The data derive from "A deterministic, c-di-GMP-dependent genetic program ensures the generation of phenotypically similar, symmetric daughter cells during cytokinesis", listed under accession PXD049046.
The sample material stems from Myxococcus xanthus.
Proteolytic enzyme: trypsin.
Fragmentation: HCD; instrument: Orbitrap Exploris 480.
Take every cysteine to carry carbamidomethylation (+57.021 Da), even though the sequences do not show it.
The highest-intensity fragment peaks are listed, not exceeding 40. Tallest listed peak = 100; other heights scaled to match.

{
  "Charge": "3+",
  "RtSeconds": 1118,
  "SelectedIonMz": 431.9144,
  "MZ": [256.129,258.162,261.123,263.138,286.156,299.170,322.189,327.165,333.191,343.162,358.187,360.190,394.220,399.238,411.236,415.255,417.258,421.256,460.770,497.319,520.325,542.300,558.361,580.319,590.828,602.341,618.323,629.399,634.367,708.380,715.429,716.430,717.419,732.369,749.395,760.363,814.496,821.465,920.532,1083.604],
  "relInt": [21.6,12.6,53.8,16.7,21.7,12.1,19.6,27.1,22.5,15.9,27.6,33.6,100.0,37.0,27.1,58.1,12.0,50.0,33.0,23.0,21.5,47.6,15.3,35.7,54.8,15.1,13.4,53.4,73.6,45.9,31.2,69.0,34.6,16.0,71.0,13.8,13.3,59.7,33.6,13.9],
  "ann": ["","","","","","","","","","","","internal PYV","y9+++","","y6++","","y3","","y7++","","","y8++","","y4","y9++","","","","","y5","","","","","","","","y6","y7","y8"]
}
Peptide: IPYVIQYNKR
Conf.: confident, 99%
Molecular formula: C61H96N16O15
Calculated mass: 1292.7241 Da
Share of listed intensity explained: 37%
Backbone bonds with an ion: 7 of 9
Protein's organism: Myxococcus xanthus
Measured neutral mass: 1292.721 Da
Order not shown by the fragments: N8-R10
Probably co-isolated: LDNVVFR (2+, m/z 431.74): 322.189 (y2) | 343.162 (b3) | 421.256 (y3) | 520.325 (y4) | 634.367 (y5) | 749.395 (y6)